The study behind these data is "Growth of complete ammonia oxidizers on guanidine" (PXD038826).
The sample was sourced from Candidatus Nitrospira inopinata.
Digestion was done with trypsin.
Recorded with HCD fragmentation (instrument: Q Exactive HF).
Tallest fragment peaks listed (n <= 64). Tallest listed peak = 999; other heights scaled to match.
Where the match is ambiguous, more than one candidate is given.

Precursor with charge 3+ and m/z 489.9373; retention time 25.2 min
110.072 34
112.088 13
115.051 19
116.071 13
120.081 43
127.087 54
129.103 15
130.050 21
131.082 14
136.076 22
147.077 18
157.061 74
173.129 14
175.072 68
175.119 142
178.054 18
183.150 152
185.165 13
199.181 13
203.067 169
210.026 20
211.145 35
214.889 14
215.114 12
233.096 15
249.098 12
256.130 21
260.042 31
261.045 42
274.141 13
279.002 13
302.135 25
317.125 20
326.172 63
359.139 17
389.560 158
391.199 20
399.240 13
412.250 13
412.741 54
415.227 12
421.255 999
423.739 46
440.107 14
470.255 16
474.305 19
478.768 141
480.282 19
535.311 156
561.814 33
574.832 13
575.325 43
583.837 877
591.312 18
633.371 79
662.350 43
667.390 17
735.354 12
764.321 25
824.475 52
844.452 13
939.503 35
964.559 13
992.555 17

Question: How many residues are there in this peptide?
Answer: The peptide is 13 residues long.

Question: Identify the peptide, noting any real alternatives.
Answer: SDVPIDPNRVTVR, probability 0.99

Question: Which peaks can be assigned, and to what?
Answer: 112.088 = immonium R-NH3, 175.072 = a2, 175.119 = y1, 183.150 = internal PI-CO, 203.067 = b2, 211.145 = internal PI, 274.141 = a3, 302.135 = b3, 326.172 = internal PID, 389.560 = y10^3, 412.250 = y7-H2O^2, 412.741 = y7-NH3^2, 421.255 = y7^2, 470.255 = y8-NH3^2, 474.305 = y4, 478.768 = y8^2, 535.311 = y9^2, 574.832 = y10-H2O^2, 575.325 = y10-NH3^2, 583.837 = y10^2, 633.371 = y11^2, 667.390 = internal PNRVTV, 824.475 = y7-NH3, 939.503 = y8-NH3